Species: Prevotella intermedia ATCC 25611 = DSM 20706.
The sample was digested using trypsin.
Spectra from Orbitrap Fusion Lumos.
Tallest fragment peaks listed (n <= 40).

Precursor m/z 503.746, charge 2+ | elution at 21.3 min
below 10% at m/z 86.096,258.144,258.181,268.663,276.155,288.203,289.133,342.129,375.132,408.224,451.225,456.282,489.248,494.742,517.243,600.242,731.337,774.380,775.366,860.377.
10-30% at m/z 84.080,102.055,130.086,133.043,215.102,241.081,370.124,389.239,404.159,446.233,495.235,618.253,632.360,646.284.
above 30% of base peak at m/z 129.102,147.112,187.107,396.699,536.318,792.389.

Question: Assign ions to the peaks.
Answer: 147.112 = y1 | 276.155 = y2 | 389.239 = y3 | 632.360 = y5 | 792.389 = y6 | 396.699 = y6²⁺ | 446.233 = y7²⁺ | 215.102 = b2 | 375.132 = b3 | 618.253 = b5 | 731.337 = b6 | 860.377 = b7 | 129.102 = y1-H2O | 130.086 = y1-NH3 | 258.144 = y2-H2O | 774.380 = y6-H2O | 775.366 = y6-NH3 | 600.242 = b5-H2O | 187.107 = a2 | 494.742 = prec-H2O²⁺ | 495.235 = prec-NH3²⁺ | 289.133 = int C[+57.0215]K | 404.159 = int C[+57.0215]KD | 517.243 = int C[+57.0215]KDI | 84.080 = K-NH3 immonium | 86.096 = L/I immonium | 102.055 = E immonium | 133.043 = C(cam) immonium

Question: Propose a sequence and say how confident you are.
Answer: DVC[+57.0215]KDIEK
Reliability: secure

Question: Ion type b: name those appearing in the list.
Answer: b2, b3, b5, b6 and b7.

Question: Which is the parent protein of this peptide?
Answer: Signal peptide peptidase SppA (sppA, A0AAJ3RRQ2), residues 331 to 338 (shared; other genes: 2).

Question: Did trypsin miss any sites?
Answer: 1 skipped, after K4.